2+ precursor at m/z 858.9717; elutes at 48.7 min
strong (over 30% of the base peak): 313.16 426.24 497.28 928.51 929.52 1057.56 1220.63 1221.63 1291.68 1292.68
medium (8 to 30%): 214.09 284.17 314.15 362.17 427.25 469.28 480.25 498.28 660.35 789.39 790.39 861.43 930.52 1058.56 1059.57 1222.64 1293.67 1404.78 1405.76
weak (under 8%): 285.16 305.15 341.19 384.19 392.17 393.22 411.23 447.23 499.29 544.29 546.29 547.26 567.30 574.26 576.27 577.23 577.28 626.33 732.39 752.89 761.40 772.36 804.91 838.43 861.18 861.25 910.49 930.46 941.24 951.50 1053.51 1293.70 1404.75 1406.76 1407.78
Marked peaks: 305.15 = y3 +TGK, 362.17 = y4 +G, 546.29 = y6 +AI, 732.39 = y7 +W, 928.51 = y9 +PV, 1057.56 = y10 +E, 1220.63 = y11 +Y, 1291.68 = y12 +A, 1404.78 = y13 +I, 214.09 = b2 +NV, 313.16 = b3 +V, 426.24 = b4 +I, 497.28 = b5 +A, 660.35 = b6 +Y, 789.39 = b7 +E, 910.49 = y9-18, 480.25 = b5-17, 772.36 = b7-17, 469.28 = a5, 761.40 = a7, 427.25 = b4 iso1, 498.28 = b5 iso1, 790.39 = b7 iso1, 929.52 = y9 iso1, 1058.56 = y10 iso1, 1221.63 = y11 iso1, 1292.68 = y12 iso1, 1405.76 = y13 iso1
Interpretation: NVVIAYEPVWAIGTGK
Match confidence: secure, 99%
Mods: none
Chemical formula: C81H125N19O22
Mass error: +2.4 ppm
Protein: Triosephosphate isomerase (Q6VEG6)
Protein positions: 164-179
Residues the ladder does not order: N1-V2, P8-V9, A11-I12, T14-K16

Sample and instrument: Organism: Euglena gracilis. Sample conditions: strain: NIES-48; material: cells; treatment: anaerobic (sealed, dark, no shaking, 2 days); medium: nitrogen-free modified Cramer-Myers medium pH 3.5; extract: K-epsilon-GG ubiquitin remnant peptide enrichment; method: timsTOF HT, 60 min gradient, DDA. Digestion was done with trypsin. Fragment tolerance: 0.5 m/z.